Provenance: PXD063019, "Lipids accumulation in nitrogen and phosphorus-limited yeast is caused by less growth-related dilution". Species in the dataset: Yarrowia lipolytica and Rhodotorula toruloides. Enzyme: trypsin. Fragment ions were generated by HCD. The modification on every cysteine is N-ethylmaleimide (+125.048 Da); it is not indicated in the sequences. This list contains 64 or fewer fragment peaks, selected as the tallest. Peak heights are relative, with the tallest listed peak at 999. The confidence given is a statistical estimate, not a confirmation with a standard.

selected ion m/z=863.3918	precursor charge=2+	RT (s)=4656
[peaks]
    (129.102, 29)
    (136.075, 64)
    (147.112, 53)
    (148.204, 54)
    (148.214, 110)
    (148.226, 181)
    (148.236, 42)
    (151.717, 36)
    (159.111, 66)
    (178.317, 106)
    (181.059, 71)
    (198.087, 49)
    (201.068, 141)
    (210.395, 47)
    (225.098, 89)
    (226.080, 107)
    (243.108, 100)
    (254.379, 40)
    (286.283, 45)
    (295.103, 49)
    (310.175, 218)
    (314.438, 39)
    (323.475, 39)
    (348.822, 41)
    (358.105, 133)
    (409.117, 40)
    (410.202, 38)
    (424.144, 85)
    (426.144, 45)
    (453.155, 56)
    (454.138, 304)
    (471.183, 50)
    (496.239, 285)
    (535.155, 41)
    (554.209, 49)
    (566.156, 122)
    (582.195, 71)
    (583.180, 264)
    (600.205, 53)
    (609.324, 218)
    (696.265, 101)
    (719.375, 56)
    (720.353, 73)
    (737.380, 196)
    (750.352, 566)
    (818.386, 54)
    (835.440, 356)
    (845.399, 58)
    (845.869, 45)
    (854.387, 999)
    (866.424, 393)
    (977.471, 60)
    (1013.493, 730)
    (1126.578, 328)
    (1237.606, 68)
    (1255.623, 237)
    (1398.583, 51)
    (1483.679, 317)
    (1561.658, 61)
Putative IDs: {"QNCELFEQLGEYK": "99%"}
Formula: C76H112N18O26S
Explained intensity: 67%
Bond coverage: 10 of 12
Protein match: Albumin (ALB, P02768)
Location: 414-426
Neutral mass: 1724.769 Da
Order taken from the database: Q1-N2, G10-E11
Marked peaks: 854.387 (prec-H2O++), 1013.493 (y8), 866.424 (y7), 1126.578 (y9), 1483.679 (y11), 454.138 (b3-NH3), 496.239 (y4), 583.180 (b4-NH3), 1255.623 (y10), 609.324 (y5), 310.175 (y2), 737.380 (y6), 358.105 (int CE), 226.080 (b2-NH3), 696.265 (b5-NH3), 243.108 (b2), 225.098 (b2-H2O), 720.353 (y6-NH3), 582.195 (b4-H2O), 1237.606 (y10-H2O), 136.075 (immonium Y), 1561.658 (b12-H2O), 453.155 (b3-H2O), 719.375 (y6-H2O), 147.112 (y1), 600.205 (b4), 1398.583 (b11-H2O), 129.102 (y1-H2O)